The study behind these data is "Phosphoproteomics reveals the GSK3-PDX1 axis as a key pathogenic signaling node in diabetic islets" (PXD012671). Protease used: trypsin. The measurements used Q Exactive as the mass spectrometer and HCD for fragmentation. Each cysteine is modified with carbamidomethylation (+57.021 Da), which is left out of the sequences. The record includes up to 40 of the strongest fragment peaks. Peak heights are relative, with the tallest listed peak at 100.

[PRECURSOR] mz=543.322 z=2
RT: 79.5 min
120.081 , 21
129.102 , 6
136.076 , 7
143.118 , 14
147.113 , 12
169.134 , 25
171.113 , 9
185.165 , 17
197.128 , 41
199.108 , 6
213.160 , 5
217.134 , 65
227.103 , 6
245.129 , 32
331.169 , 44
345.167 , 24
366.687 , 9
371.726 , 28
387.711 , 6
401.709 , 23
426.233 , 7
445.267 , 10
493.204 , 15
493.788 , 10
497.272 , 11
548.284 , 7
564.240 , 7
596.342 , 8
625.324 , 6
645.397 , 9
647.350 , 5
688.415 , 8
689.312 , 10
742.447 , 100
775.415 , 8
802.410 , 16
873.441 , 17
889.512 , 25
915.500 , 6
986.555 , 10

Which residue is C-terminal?
Lysine, symbol K.

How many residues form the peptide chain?
10 residues.

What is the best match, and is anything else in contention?
1) VPFPSIQAVK (99%)

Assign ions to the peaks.
120.08 imm(F), 129.10 y1-H2O, 143.12 int. AV-CO, 147.11 y1, 169.13 a2, 171.11 int. AV, 197.13 b2, 217.13 int. PF-CO, 245.13 int. PF, 371.73 y7++, 426.23 int. PSIQ, 445.27 y8++, 493.79 y9++, 497.27 int. PSIQA, 596.34 int. PSIQAV, 645.40 y6, 742.45 y7, 889.51 y8, 986.56 y9

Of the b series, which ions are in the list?
b2.

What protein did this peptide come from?
Carboxypeptidase A1 (CPA1, P15085, Homo sapiens), residues 67 to 76.

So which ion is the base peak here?
m/z 742.447 corresponds to y7, i.e. the last 7 residues (PSIQAVK), charge 1+.

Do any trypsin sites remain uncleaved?
Zero.